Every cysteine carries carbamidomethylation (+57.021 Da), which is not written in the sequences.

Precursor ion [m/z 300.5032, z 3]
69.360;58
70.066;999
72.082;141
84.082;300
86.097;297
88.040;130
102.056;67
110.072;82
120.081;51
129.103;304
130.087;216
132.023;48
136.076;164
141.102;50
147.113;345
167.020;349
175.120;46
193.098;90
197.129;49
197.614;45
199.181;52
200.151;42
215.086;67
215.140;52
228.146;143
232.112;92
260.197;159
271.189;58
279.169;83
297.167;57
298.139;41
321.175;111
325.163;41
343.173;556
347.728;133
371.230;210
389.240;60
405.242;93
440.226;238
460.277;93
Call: RADPAELK (prob. 99%)
Formula: C38H66N12O13; Mass error: +0.6 ppm; Cleavages seen: 6 of 7; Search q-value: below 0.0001; Neutral mass: 898.488 Da; Order not fixed by the main ion series: R1-A2
Interpreted peaks: y1 (147.113), y2 (260.197), y3 (389.240), y4 (460.277), y5 2+ (279.169), b2 (228.146), b3 (343.173), b4 (440.226), y1-H2O (129.103), y1-NH3 (130.087), y3-H2O (371.230), b3-H2O (325.163), a2 (200.151), internal PAE (298.139), P immonium (70.066), K-NH3 immonium (84.082), L/I immonium (86.097), D immonium (88.040), E immonium (102.056)

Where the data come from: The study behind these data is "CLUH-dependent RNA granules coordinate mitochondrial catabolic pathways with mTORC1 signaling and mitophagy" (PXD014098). Source organism: Mus musculus. The digest was prepared with trypsin. The instrument was Q Exactive, and the fragmentation method was HCD.